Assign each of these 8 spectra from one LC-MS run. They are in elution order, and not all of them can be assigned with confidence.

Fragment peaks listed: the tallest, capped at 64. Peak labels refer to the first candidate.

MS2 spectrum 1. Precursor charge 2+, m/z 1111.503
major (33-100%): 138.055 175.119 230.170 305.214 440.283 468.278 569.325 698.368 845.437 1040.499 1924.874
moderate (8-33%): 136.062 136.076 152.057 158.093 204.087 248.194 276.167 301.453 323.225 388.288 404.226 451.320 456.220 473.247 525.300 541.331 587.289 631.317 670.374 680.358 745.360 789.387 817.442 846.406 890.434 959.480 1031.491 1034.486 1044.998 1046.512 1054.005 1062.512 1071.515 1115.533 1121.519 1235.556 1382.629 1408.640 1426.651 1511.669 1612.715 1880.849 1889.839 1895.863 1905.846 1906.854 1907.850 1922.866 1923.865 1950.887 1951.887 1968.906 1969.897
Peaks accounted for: 175.119 = y1, 276.167 = y2, 404.226 = y3, 468.278 = b1, 569.325 = b2, 698.368 = b3, 845.437 = b4, 959.480 = b5, 1046.512 = b6, 158.093 = y1-NH3, 473.247 = y4-H3PO4, 631.317 = y6-H3PO4, 789.387 = y8-H3PO4, 890.434 = y9-H3PO4, 1426.651 = y14-H3PO4, 680.358 = b3-H2O, 1115.533 = b7-H2O, 440.283 = a1, 541.331 = a2, 670.374 = a3, 817.442 = a4, 1062.512 = p-H3PO4++, 136.076 = imm Y, 305.214 = tag ion
Interpretation: [TMTpro]-YTEFNSSTTGTGTS[Phospho]QTR, 95%
Calculated mass: 2220.9861 Da
Intensity explained: 49%
Backbone bonds with an ion: 9 of 16
Protein match: Adhesion G protein-coupled receptor E5 (Adgre5, Q9Z0M6)

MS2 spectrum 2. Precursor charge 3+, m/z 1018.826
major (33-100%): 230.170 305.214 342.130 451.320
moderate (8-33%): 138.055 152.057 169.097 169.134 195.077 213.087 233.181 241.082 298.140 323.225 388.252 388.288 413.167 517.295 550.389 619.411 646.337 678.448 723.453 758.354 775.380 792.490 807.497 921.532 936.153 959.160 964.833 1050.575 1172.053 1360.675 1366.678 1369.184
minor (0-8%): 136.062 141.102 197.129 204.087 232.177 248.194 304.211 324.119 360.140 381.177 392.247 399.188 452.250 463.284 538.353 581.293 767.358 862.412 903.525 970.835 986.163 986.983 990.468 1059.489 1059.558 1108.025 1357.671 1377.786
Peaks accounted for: 451.320 = y1, 550.389 = y2, 678.448 = y3, 792.490 = y4, 921.532 = y5, 1050.575 = y6, 1377.786 = y9, 452.250 = b1, 581.293 = b2, 903.525 = y5-H2O, 1059.558 = y16-H3PO4++, 517.295 = b2-CH4SO, 646.337 = b3-CH4SO, 775.380 = b4-CH4SO, 986.163 = p-H3PO4+++, 305.214 = tag ion
Interpretation: [TMTpro]-M[Oxidation]EEES[Phospho]QSQGRDLTLEENQVK[TMTpro], 65% / [TMTpro]-M[Oxidation]EEESQS[Phospho]QGRDLTLEENQVK[TMTpro], 25% / [TMTpro]-M[Oxidation]EEESQSQGRDLT[Phospho]LEENQVK[TMTpro], 5%
Protein match: Structural maintenance of chromosomes protein 1A (Smc1a, Q9CU62)

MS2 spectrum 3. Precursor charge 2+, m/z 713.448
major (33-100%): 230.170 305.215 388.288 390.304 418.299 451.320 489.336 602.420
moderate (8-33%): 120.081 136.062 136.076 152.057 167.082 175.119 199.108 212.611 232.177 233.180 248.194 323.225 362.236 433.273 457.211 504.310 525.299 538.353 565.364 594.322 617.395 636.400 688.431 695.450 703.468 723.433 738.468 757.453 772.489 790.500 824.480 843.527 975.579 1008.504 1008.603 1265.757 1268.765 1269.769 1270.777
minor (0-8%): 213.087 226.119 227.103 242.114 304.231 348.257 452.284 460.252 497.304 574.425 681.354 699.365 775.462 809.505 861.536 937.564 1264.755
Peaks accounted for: 451.320 = y1, 565.364 = y2, 636.400 = y3, 723.433 = y4, 824.480 = y5, 937.564 = y6, 1008.603 = y7, 418.299 = b1, 489.336 = b2, 602.420 = b3, 703.468 = b4, 790.500 = b5, 861.536 = b6, 975.579 = b7, 772.489 = b5-H2O, 843.527 = b6-H2O, 390.304 = a1, 574.425 = a3, 305.215 = tag ion
Interpretation: [TMTpro]-IALTSANK[TMTpro], 95%
Calculated mass: 1424.8848 Da
Intensity explained: 50%
Backbone bonds with an ion: 7 of 7
Protein match: Nipped-B-like protein (Nipbl, Q6KCD5)

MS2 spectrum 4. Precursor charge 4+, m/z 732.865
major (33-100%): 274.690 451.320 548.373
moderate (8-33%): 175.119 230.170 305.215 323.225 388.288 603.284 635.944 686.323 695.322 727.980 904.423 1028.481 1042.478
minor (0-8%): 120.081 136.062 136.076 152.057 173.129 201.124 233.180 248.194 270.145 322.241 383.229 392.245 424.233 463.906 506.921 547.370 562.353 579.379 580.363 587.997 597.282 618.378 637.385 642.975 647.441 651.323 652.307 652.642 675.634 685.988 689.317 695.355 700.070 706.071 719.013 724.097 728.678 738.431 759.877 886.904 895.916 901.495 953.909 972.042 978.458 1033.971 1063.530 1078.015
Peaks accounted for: none
Interpretation: not identified

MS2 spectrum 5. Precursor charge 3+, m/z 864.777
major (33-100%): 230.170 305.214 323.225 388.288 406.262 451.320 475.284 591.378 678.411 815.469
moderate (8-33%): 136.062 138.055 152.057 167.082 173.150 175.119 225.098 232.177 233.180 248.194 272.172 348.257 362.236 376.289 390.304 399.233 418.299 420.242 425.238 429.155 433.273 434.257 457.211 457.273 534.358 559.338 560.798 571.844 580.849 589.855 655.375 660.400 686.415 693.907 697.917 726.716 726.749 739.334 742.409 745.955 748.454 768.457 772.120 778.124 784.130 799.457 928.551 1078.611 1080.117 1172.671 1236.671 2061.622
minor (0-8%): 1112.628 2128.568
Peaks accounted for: 451.320 = y1, 655.375 = y3, 742.409 = y4, 1236.671 = y8, 406.262 = b1, 534.358 = y2-CH4SO, 591.378 = y3-CH4SO, 678.411 = y4-CH4SO, 815.469 = y5-CH4SO, 928.551 = y6-CH4SO, 1172.671 = y8-CH4SO, 475.284 = b2-H3PO4, 739.334 = b4-H3PO4, 429.155 = internal HSGM[Oxidation], 305.214 = tag ion
Interpretation: [TMTpro]-TS[Phospho]PS[Phospho]K[TMTpro]SPFLHSGM[Oxidation]K[TMTpro], 80% / [TMTpro]-TS[Phospho]PSK[TMTpro]S[Phospho]PFLHSGM[Oxidation]K[TMTpro], 15%
Protein match: AT-rich interactive domain-containing protein 1A (Arid1a, A2BH40)

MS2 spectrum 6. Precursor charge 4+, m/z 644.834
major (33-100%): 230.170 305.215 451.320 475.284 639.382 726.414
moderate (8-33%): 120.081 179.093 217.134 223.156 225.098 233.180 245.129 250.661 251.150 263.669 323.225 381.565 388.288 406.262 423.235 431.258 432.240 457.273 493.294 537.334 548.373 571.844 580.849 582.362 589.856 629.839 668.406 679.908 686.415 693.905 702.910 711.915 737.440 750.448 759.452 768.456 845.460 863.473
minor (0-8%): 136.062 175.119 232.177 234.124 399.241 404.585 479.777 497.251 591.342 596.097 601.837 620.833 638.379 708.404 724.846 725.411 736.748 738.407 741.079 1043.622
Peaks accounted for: 451.320 = y1, 582.362 = y2, 639.382 = y3, 406.262 = b1, 493.294 = b2, 708.404 = y4-H3PO4, 845.460 = y5-H3PO4, 423.235 = y5-H3PO4++, 479.777 = y6-H3PO4++, 601.837 = y8-H3PO4++, 475.284 = b2-H2O, 589.856 = b6-H3PO4++, 629.839 = b6-H2O++, 638.379 = b7-H3PO4++, 711.915 = b8-H3PO4++, 768.456 = b9-H3PO4++, 120.081 = imm F, 305.215 = tag ion
Interpretation: [TMTpro]-TSPSK[TMTpro]S[Phospho]PFLHS[Phospho]GMK[TMTpro], 45% / [TMTpro]-TSPS[Phospho]K[TMTpro]S[Phospho]PFLHSGMK[TMTpro], 20% / [TMTpro]-TS[Phospho]PSK[TMTpro]S[Phospho]PFLHSGMK[TMTpro], 20% / [TMTpro]-TSPS[Phospho]K[TMTpro]SPFLHS[Phospho]GMK[TMTpro], 5%
Protein match: AT-rich interactive domain-containing protein 1A (Arid1a, A2BH40)

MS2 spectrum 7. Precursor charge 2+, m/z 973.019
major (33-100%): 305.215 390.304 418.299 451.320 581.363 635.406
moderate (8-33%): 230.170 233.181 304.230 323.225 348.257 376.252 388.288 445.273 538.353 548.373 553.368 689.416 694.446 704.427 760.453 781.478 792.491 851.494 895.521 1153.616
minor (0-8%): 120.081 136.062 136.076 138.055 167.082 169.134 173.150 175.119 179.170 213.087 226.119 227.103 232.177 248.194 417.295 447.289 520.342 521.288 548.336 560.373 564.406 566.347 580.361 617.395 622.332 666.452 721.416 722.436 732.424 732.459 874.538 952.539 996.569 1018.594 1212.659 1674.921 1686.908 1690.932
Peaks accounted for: 451.320 = y1, 538.353 = y2, 635.406 = y3, 418.299 = b1, 581.363 = b2, 694.446 = b3, 781.478 = b4, 895.521 = b5, 996.569 = b6, 520.342 = y2-H2O, 617.395 = y3-H2O, 704.427 = y4-H3PO4, 851.494 = y5-H3PO4, 952.539 = y6-H3PO4, 1153.616 = y8-H3PO4, 1212.659 = b8-H3PO4, 390.304 = a1, 553.368 = a2, 666.452 = a3, 120.081 = imm F, 136.076 = imm Y, 305.215 = tag ion
Interpretation: [TMTpro]-IYISNTFS[Phospho]PSK[TMTpro], 99%
Calculated mass: 1944.0255 Da
Intensity explained: 64%
Backbone bonds with an ion: 9 of 10
Protein match: SWI/SNF-related matrix-associated actin-dependent regulator of chromatin subfamily D member 2 (Smarcd2, Q99JR8)

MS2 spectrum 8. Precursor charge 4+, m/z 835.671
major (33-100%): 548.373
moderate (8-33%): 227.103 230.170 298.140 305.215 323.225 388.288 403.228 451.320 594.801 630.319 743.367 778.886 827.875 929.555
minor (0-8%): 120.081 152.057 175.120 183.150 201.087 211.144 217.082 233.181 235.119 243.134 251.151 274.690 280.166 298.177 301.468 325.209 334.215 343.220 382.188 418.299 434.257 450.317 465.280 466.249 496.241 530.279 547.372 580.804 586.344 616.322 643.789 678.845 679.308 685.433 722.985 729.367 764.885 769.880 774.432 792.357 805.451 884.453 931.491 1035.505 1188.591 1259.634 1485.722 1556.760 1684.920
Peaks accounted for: none
Interpretation: no peptide assigned

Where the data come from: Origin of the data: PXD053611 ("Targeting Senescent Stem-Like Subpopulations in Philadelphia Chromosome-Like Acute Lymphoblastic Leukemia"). Sample: Mus musculus. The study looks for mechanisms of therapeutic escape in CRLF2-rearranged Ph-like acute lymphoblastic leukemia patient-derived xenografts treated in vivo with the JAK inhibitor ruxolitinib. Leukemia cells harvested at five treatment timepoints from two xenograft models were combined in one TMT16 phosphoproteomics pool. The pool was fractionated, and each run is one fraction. Experimental condition: run type: fraction series; material: leukemia cells from xenograft; health: CRLF2-rearranged Ph-like B-cell acute lymphoblastic leukemia; treatment: ruxolitinib in vivo; extract: TiO2 phosphopeptide enrichment; mixed channels: ruxolitinib 0, 3, 7, 28, 56 days in two xenograft models; fraction: 13. Protein cleavage by trypsin. Peptides were fragmented with HCD and the spectra were recorded on Q Exactive HF.